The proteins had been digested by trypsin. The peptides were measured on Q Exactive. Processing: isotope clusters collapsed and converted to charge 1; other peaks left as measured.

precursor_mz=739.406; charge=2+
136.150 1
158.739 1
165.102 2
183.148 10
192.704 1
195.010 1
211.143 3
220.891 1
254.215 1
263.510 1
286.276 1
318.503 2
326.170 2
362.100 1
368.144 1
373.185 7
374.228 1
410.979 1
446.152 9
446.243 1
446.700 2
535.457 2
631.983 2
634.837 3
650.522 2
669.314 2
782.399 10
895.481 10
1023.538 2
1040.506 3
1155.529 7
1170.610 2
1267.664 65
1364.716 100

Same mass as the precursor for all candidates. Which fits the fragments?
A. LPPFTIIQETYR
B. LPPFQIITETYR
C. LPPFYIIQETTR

B, sequence LPPFQIITETYR. The number of matched b and y ions is 5 for A, 8 for B and 5 for C.

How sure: confident
Peak identities:
- 183.15: a2
- 211.14: b2
- 373.19: int(PFQ)
- 669.31: y5
- 782.40: y6
- 895.48: y7
- 1023.54: y8
- 1170.61: y9
- 1267.66: y10
- 1364.72: y11